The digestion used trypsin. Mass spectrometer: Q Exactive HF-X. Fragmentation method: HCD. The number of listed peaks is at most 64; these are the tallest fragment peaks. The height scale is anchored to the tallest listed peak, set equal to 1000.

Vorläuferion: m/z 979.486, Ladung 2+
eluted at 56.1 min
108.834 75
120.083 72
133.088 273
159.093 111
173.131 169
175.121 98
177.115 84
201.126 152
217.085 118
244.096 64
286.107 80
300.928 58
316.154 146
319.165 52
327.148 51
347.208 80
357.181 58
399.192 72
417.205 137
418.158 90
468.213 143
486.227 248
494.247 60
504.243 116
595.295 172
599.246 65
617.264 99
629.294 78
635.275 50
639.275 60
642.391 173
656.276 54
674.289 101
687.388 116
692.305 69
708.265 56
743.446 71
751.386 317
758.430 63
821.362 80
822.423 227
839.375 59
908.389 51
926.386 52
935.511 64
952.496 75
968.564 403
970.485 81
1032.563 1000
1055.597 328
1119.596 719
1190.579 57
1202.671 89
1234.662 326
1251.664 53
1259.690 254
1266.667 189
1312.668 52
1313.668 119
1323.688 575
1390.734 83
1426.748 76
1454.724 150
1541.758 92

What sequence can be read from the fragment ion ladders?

The precursor sits at m/z 979.486 with charge 2+, so the neutral mass is 1956.957 Da.

y ladder, starting at 19.018 for water plus a proton, read from the C-terminus:
y1 175.121: +156.103 = R
y3 347.208: +172.087 = possibly A + T
y4 494.247: +147.039 = M(+15.99)
y5 595.295: +101.048 = T
y(n) 751.386: +156.091 = possibly R, or G + V
y(n) 822.423: +71.037 = A
y(n) 935.511: +113.088 = L/I
y(n) 1032.563: +97.052 = P
y(n) 1119.596: +87.033 = S
y(n) 1266.667: +147.071 = F
y(n) 1323.688: +57.021 = G
y(n) 1454.724: +131.036 = M
y(n) 1541.758: +87.034 = S
From the end of the y ladder to the whole peptide (MH+): 416.21 = unidentified residues

b ladder as read from the N-terminus, with a proton (1.007) as the base:
b2 201.126: +200.119 = possibly L/I + S, or T + V
b3 316.154: +115.028 = D
b4 417.205: +101.051 = T
b6 635.275: +218.070 = possibly A + M(+15.99), or M + S
b7 692.305: +57.030 = G
b8 839.375: +147.070 = F

Combined: (200.119 Da)DTSMGFSPLA(156.091 Da)TM(ox)(172.087 Da)R. These steps give only the mass of each gap. L stands for leucine or isoleucine, which have the same mass.

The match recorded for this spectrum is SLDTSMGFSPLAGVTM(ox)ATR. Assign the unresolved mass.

200.119 = SL (calculated 200.116)
156.091 = GV (calculated 156.090)
172.087 = AT (calculated 172.085)
Total: 1956.928 Da calculated, 1956.957 Da from the precursor.

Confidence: 99%
Ions assigned: y1 (175.121), y3 (347.208), y4 (494.247), y5 (595.295), y7 (751.386), y8 (822.423), y9 (935.511), y10 (1032.563), y11 (1119.596), y12 (1266.667), y13 (1323.688), y14 (1454.724), y15 (1541.758), b2 (201.126), b3 (316.154), b4 (417.205), b6 (635.275), b7 (692.305), b8 (839.375), y7-CH4SO (687.388), y8-CH4SO (758.430), y10-CH4SO (968.564), y11-CH4SO (1055.597), y12-CH4SO (1202.671), y13-CH4SO (1259.690), y14-CH4SO (1390.734), b4-H2O (399.192), b5-H2O (486.227), b6-H2O (617.264), b7-H2O (674.289), b8-H2O (821.362), b9-H2O (908.389), a2 (173.131), precursor-H2O²⁺ (970.485), int(DT) (217.085), F immonium (120.083)